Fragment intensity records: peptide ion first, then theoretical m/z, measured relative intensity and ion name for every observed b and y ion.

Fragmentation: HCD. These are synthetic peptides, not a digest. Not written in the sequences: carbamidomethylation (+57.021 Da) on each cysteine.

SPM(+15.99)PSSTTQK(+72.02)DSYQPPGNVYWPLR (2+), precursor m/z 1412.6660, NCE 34
175.119: 999 "y1"
185.092: 394 "b2"
288.203: 439 "y2"
1326.695: 533 "y11"

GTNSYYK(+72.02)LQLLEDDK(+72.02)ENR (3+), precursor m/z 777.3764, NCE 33
159.076: 248 "b2"
175.119: 999 "y1"
289.162: 220 "y2"
360.151: 227 "b4"
618.321: 354 "y4"
733.348: 963 "y5"
848.374: 899 "y6"
886.394: 381 "b7"
977.417: 958 "y7"
1090.501: 790 "y8"
1203.585: 547 "y9"

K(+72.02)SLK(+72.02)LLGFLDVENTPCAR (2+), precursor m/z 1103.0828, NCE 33
175.119: 999 "y1"
288.155: 228 "b2"
401.239: 490 "b3"
601.356: 155 "b4"
1378.642: 167 "y12"